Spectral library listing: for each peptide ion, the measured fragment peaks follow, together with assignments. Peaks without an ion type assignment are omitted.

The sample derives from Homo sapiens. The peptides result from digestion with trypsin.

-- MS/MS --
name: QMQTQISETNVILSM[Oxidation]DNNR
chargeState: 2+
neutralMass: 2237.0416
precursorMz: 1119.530
#m/z,intensidad,asignación
1110.53,9999,prec-H2O++
730.36,5787,b6+
713.33,4915,b6-NH3+
388.16,4684,b3+
866.39,4052,y7+ isotope
865.39,3915,y7+
752.29,3696,y6+
617.27,2997,b5+
489.21,2870,b4+
518.24,2297,y4+
946.42,2067,b8+
1243.56,1848,b11-NH3+
712.35,1779,b6-H2O+
1292.64,1745,y11+
978.47,1654,y8+
1191.58,1481,y10+
Estimated confidence: 0.99

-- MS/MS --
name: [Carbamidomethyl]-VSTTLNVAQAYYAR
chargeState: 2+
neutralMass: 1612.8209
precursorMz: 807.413
#m/z,intensidad,asignación
1055.52,9999,y9+
428.21,6655,b4-H2O+
842.41,6054,y7+
643.32,3513,y5+
1370.71,3188,y12+
409.22,3181,y3+
1168.60,2895,y10+
673.35,2737,b6+
1269.66,2359,y11+
771.37,2145,y6+
676.85,2053,y12-H2O++
772.43,1487,b7+
1151.57,1238,y10-NH3+
584.81,1206,y10++
1457.75,1160,y13+
720.36,1121,y13-H2O++
430.23,1108,internal-TTLN
Estimated confidence: 0.90